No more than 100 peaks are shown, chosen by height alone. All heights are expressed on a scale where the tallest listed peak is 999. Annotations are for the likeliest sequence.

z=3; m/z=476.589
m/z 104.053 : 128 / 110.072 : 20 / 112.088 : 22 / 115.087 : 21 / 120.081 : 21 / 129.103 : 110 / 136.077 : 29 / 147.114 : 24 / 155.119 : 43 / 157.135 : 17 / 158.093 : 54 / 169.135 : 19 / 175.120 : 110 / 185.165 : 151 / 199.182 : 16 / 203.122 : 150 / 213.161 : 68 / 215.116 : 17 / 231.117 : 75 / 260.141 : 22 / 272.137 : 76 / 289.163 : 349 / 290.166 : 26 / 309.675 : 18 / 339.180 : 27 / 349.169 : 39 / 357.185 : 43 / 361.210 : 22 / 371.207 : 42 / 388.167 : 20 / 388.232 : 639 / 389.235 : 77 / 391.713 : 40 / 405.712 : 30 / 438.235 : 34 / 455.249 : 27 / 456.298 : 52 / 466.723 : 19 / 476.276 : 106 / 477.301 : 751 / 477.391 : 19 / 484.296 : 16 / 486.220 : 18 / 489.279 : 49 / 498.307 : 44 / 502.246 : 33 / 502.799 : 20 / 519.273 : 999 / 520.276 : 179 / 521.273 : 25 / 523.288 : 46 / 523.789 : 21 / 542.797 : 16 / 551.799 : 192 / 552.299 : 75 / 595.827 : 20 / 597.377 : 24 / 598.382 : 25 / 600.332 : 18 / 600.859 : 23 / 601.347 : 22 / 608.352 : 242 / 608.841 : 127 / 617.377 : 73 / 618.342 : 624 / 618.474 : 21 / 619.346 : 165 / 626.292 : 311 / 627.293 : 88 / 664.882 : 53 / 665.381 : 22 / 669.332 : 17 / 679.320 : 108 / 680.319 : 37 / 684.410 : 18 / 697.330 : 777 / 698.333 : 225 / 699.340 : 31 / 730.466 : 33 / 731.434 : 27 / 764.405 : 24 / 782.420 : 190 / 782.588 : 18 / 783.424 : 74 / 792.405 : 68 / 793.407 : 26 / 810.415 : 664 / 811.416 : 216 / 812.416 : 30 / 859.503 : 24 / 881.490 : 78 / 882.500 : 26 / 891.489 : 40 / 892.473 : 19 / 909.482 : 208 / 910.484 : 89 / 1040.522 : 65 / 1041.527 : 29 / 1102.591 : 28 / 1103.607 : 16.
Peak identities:
175.120  y1 +R
289.163  y3 +GG
388.232  y4 +V
519.273  y5 +M
260.141  y5^2+
618.342  y6 +V
309.675  y6^2+
731.434  y7 +I
626.292  b6
697.330  b7 +A
349.169  b7^2+
810.415  b8 +I
405.712  b8^2+
909.482  b9 +V
455.249  b9^2+
1040.522  b10 +M
158.093  y1-NH3
215.116  y2-NH3
272.137  y3-NH3
371.207  y4-NH3
502.246  y5-NH3
339.180  b3-H2O
679.320  b7-H2O
792.405  b8-H2O
669.332  a7
782.420  a8
881.490  a9
203.122  int(VM-CO)
231.117  int(VM)
104.053  imm M
112.088  imm R-NH3
290.166  y3 iso1
389.235  y4 iso1
520.276  y5 iso1
619.346  y6 iso1
627.293  b6 iso1
680.319  b7-H2O iso1
698.333  b7 iso1
699.340  b7 iso2
783.424  a8 iso1
793.407  b8-H2O iso1
811.416  b8 iso1
812.416  b8 iso2
882.500  a9 iso1
910.484  b9 iso1
1041.527  b10 iso1
Top hit: EARPGDAIVMVGGR (confidence 99%)
Modifications: none | Calculated mass: 1426.7351 Da | Protein: Phosphoribosylformylglycinamidine synthase subunit PurL (purL, Q726B8) | Organism: Nitratidesulfovibrio vulgaris | Measured neutral mass: 1426.745 Da
Probably mixed in: VLLGGEEIKQSVR [z=3] - b2 213.161, y4 489.279, y5 617.377, y6 730.466, y7 859.503, y10 1102.591

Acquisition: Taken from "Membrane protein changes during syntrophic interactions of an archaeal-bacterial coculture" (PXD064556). Species in the dataset: Nitratidesulfovibrio vulgaris str. Hildenborough and Methanococcus maripaludis S2. Conditions of this sample: material: whole cells; medium: CCMA medium, anaerobic, 37 °C; time: stationary phase. Peptides were generated by digestion with trypsin. Measured on Orbitrap Exploris 480 (HCD).